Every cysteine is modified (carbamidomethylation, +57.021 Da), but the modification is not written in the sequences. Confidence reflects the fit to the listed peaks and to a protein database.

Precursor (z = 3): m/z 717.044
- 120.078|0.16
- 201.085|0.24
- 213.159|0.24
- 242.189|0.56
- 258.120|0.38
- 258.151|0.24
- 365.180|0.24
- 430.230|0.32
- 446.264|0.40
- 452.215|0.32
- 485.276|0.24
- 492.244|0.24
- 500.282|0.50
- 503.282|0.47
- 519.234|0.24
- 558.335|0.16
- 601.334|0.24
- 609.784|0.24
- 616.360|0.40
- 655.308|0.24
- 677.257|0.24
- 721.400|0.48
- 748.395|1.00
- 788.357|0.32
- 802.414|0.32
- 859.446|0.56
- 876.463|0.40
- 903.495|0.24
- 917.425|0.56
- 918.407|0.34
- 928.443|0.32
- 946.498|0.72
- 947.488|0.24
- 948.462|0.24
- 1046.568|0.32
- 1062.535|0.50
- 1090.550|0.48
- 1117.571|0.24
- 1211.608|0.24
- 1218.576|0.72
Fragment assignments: 446.26 y4 | 503.28 y5 | 616.36 y6 | 859.45 y9 | 430.23 y9^2 | 946.50 y10 | 258.12 b2 | 1090.55 b9 | 485.28 y5-H2O | 120.08 imm. F
Putative peptide: WAILEKDFSISGGELGPTTK (confidence 90%)
Modified residues: none
Chemical formula: C98H153N23O31
Calculated monoisotopic mass: 2148.1103 Da
Matched intensity: 28%
Bonds covered: 7 of 19
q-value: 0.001
Order taken from the database: W1-A2, I3-S9, G12-E14, P17-K20

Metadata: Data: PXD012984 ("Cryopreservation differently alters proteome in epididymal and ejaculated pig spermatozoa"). Taxonomy: Sus scrofa domesticus. Sperm pellets extracted in urea/thiourea/CHAPS buffer, cleaned by 1D SDS-PAGE, in-gel trypsin digestion; nanoLC C18 180 min gradient on TripleTOF 5600, data-dependent acquisition for the spectral library and SWATH for quantification. Digestion protease: trypsin. The data come from TripleTOF 5600.